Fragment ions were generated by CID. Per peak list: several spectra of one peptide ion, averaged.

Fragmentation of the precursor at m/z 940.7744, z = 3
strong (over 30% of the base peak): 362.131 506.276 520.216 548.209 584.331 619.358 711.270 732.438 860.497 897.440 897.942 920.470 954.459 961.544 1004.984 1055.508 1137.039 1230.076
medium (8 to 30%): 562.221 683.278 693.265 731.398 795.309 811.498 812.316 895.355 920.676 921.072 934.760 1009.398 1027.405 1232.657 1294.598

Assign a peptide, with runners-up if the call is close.
TMEWYTTNPDYWGDVTGALLPHPR 0.99

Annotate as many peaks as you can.
b3 = 362.131; y4 = 506.276; a4 = 520.216; b4 = 548.209; internal-PDYW = 562.221; y5 = 619.358; a5 = 683.278; b5-H2O = 693.265; b5 = 711.270; y6 = 732.438; b6 = 812.316; y8 = 860.497; b7-H2O = 895.355; y16^2+ = 897.440; y16^2+ iso1 = 897.942; p-H2O^3+ = 934.760; y17^2+ = 954.459; y9 = 961.544; y18^2+ = 1004.984; b8-H2O = 1009.398; b8 = 1027.405; y19^2+ = 1055.508; y20^2+ = 1137.039; y21^2+ = 1230.076; y12 = 1232.657; y22^2+ = 1294.598

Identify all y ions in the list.
y4, y5, y6, y8, y9, y12, y16, y17, y18, y19, y20, y21 and y22.

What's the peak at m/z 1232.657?
m/z 1232.657 is due to y12, that is, the last 12 residues (GDVTGALLPHPR), charge 1+.

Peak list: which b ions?
b3, b4, b5, b6 and b8.